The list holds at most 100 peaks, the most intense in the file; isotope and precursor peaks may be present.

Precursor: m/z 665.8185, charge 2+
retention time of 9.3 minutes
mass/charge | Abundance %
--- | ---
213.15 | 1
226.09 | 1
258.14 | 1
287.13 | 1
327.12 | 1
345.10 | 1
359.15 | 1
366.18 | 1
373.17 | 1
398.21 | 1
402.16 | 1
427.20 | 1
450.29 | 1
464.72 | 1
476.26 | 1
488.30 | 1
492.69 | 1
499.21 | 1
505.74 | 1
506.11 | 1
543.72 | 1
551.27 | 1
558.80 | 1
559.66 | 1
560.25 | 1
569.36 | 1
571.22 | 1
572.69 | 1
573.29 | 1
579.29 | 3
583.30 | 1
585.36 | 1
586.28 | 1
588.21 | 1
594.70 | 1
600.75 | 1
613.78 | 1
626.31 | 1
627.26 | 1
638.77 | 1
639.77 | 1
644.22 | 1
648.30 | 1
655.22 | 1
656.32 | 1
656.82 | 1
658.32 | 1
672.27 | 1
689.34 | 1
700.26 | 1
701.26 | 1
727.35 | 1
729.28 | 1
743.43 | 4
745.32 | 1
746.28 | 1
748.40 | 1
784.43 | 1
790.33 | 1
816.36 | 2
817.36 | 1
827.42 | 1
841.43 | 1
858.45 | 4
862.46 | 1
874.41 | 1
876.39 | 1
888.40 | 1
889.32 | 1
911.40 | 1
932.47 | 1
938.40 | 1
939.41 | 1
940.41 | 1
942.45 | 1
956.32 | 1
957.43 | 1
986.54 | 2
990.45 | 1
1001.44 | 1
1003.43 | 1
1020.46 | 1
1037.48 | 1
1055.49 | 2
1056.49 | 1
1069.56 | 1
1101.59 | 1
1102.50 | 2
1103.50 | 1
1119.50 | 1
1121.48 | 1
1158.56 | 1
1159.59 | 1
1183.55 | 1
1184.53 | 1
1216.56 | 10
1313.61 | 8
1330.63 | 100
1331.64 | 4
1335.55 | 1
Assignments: 258.14 is y2-H2O; 345.10 is b3; 488.30 is y4; 585.36 is y5; 588.21 is b5; 656.82 is parent-H2O^2; 743.43 is y7; 746.28 is b7; 841.43 is y8-NH3; 858.45 is y8; 938.40 is b9-H2O; 939.41 is b9-NH3; 940.41 is b9-NH3 isotope; 986.54 is y9; 1037.48 is b10-H2O; 1055.49 is b10; 1056.49 is b10 isotope; 1101.59 is y10; 1184.53 is b11; 1330.63 is parent; 1331.64 is parent isotope
Top candidate: NDDKDGTPIVEK (prob. 90%)
Modifications: none
Formula: C55H91N15O23
Monoisotopic mass: 1329.6412 Da
Cleavages seen: 8 of 11
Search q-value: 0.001
Organism: Periconia digitata
Neutral mass: 1329.622 Da
Order not shown by the fragments: N1-D2, G6-T7, I9-V10

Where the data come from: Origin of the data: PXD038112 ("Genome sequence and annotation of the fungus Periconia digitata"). The origin of the sample is Periconia digitata. Sample details: strain: Y3 (CNCM I-4278); material: mycelium. Protease for the digest: trypsin. Source instrument: timsTOF Pro.